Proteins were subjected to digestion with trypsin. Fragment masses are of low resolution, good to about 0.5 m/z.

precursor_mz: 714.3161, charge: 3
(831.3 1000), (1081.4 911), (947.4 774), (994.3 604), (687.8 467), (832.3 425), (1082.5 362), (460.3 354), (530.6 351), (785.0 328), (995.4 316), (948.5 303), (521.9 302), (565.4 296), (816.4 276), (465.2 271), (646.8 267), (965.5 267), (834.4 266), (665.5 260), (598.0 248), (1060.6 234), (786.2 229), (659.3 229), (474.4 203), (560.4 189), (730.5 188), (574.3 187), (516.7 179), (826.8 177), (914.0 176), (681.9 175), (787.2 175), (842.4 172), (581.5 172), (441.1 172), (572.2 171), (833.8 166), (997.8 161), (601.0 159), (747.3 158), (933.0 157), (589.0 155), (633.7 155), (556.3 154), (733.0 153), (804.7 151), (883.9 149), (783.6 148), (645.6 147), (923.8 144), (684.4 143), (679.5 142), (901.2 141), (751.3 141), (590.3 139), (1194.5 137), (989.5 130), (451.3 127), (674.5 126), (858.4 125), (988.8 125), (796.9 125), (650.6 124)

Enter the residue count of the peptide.
The peptide has 18 residues.

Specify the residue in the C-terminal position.
That is lysine (K).

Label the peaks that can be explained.
441.1: y(3)
572.2: y(4)
659.3: y(5)
831.3: y(7)
994.3: y(8)
1081.4: y(9)
1194.5: y(10)
598.0: y(10)²⁺
747.3: b(6)
834.4: b(7)
947.4: b(8)
474.4: b(8)²⁺
1060.6: b(9)
530.6: b(9)²⁺
574.3: b(10)²⁺
816.4: b(7)-H2O
521.9: b(9)-H2O²⁺
832.3: y(7) 13C
948.5: b(8) 13C
995.4: y(8) 13C
1082.5: y(9) 13C

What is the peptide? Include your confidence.
TC[Carbamidomethyl]EREASILSYDGSMYMK
Assignment confidence: 99%
Alternative assignments: n/a

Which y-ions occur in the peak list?
y3, y4, y5, y7, y8, y9 and y10.

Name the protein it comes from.
Neurexin-3 (Nrxn3, Q6P9K9, Mus musculus), residues 678 to 695 (other genes whose proteins hold it: 3).

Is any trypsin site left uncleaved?
The missed-cleavage count is 1, with no cut after R4.

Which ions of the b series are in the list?
b6, b7, b8, b9 and b10.